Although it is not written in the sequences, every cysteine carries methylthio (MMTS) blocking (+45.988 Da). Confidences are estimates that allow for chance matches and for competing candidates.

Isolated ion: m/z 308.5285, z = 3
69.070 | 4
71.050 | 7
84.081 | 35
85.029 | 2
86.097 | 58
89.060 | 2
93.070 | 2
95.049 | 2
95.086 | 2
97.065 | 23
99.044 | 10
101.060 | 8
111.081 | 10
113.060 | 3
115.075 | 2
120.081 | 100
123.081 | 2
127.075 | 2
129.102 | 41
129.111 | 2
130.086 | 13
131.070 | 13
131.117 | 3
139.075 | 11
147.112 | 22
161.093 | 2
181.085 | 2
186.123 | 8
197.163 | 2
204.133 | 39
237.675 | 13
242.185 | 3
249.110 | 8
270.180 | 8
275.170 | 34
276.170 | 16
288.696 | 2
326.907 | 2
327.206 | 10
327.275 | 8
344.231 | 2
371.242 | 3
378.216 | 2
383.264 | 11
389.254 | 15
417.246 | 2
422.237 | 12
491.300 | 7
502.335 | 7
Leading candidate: LKFLQFK
Confidence: 75%
Also possible: none of these - 25%
Labelled peaks: 84.081 imm K-NH3, 86.097 imm L/I, 120.081 imm F, 129.102 y1-H2O, 130.086 y1-NH3, 147.112 y1, 186.123 b3-H2O^2, 242.185 b2, 276.170 y2-H2O, 371.242 b3-H2O, 389.254 b3, 422.237 y3, 502.335 b4

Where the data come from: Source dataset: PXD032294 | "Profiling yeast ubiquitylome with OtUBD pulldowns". Biological source: Saccharomyces cerevisiae. Proteolytic enzyme: trypsin. Instrument = Q Exactive.